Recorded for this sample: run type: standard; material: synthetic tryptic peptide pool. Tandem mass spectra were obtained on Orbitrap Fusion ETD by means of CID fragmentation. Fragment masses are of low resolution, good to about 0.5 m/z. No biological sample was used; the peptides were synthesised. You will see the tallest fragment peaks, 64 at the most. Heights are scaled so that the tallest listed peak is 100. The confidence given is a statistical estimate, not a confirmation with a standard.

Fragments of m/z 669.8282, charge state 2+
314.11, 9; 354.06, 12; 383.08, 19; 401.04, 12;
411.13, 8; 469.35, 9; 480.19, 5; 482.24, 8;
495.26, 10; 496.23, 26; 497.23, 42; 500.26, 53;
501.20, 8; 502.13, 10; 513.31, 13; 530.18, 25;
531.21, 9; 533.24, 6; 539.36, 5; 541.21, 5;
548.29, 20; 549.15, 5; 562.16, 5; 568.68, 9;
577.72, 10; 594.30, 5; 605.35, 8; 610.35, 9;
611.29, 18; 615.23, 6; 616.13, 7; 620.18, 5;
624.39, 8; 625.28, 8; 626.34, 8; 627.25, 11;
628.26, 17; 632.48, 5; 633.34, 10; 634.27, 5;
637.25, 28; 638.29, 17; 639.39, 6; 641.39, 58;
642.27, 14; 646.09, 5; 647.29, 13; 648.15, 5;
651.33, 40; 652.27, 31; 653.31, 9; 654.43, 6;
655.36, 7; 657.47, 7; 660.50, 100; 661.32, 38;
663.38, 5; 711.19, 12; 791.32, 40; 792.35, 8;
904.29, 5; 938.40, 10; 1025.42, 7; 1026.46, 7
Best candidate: [-17.0265]-QMASFYQPQKK, high
Mods: cyclisation to pyroglutamate on the N-terminus
Error: -1.5 ppm
Share of listed intensity explained: 38%
Cleavages seen: 5 of 10
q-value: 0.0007
Fragment matches: 500.26: y4, 628.26: y5, 791.32: y6, 938.40: y7, 1025.42: y8, 513.31: y8(2+), 314.11: b3, 401.04: b4, 711.19: b6, 482.24: y4-H2O, 611.29: y5-NH3, 383.08: b4-H2O, 530.18: b5-H2O, 660.50: precursor-H2O(2+), 501.20: y4 iso1, 531.21: b5-H2O iso1, 792.35: y6 iso1